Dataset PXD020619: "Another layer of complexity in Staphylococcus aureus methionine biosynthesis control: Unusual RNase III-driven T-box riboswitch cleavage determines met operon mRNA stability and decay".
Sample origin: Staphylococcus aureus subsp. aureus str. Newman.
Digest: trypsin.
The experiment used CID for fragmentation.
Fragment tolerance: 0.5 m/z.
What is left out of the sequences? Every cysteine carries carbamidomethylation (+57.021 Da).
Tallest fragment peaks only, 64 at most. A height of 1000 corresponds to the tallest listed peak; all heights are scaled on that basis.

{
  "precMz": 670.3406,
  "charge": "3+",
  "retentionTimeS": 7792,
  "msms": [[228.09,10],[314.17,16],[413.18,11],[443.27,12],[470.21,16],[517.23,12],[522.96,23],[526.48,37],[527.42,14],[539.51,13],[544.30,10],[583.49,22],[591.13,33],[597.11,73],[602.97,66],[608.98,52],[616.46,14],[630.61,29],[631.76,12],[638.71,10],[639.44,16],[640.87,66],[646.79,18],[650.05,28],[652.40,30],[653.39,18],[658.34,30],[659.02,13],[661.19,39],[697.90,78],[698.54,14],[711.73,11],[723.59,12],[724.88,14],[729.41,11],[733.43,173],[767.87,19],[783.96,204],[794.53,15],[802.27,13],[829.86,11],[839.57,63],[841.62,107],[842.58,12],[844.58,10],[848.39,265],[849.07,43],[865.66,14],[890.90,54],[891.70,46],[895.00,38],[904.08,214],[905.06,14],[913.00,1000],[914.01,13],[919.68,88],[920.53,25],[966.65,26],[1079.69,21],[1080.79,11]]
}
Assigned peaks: 583.49 (y9 2+), 697.90 (y11 2+), 733.43 (y12 2+ or b13-H2O 2+), 783.96 (y13 2+), 839.57 (y14-H2O 2+), 848.39 (y14 2+), 904.08 (y15-H2O 2+), 913.00 (y15 2+)
Rank 1: AIEETANDIIHYIEQNK[+8.0142]
Estimated probability: 0.99
Other contenders: n/a
Elemental formula: C81[13C]6H137N21[15N]2O31; Theoretical neutral mass: 2007.9993 Da; Mass error: +0.3 ppm; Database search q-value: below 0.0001; Protein: Putative pyruvate, phosphate dikinase regulatory protein (NWMN_1466, A6QHA6)